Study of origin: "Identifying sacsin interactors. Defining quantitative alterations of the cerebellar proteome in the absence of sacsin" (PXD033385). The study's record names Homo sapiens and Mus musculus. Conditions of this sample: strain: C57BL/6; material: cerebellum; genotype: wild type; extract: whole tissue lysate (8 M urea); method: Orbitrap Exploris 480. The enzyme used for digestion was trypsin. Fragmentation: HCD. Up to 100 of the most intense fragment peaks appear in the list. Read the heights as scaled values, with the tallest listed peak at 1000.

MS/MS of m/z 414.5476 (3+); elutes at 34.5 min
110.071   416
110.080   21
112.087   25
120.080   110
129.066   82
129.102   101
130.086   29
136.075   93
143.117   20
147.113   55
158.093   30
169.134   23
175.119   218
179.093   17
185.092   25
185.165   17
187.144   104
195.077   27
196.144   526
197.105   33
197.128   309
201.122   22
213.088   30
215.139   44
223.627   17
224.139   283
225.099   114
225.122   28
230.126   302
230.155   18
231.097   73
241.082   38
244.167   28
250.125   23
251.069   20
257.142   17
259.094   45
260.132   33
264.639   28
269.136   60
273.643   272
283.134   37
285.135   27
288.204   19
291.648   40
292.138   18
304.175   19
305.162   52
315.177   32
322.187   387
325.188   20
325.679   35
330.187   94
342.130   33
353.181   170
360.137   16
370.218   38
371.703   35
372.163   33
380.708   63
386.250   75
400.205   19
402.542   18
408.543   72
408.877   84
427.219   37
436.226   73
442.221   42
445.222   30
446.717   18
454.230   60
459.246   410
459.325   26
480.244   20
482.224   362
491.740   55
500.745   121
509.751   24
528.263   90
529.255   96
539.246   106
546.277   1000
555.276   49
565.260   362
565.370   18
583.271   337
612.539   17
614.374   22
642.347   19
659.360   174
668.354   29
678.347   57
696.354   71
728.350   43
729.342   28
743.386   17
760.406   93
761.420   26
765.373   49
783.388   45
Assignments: immonium H = 110.07, immonium R-NH3 = 112.09, y1-NH3 = 158.09, y1 = 175.12, b5-H2O(2+) = 283.13, b5(2+) = 292.14, b3-H2O = 304.18, b3 = 322.19, y5(2+) = 330.19, y6-H2O(2+) = 371.70, y6(2+) = 380.71, p-H2O(3+) = 408.54, p-NH3(3+) = 408.88, b4 = 482.22, y8(2+) = 529.26, b5-H2O = 565.26, b5 = 583.27, y5-NH3 = 642.35, y5 = 659.36, y6-NH3 = 743.39, y6 = 760.41
Assignment: LAHC[Carbamidomethyl]TELLER (55%) or LAHC[Carbamidomethyl]TLELER (25%)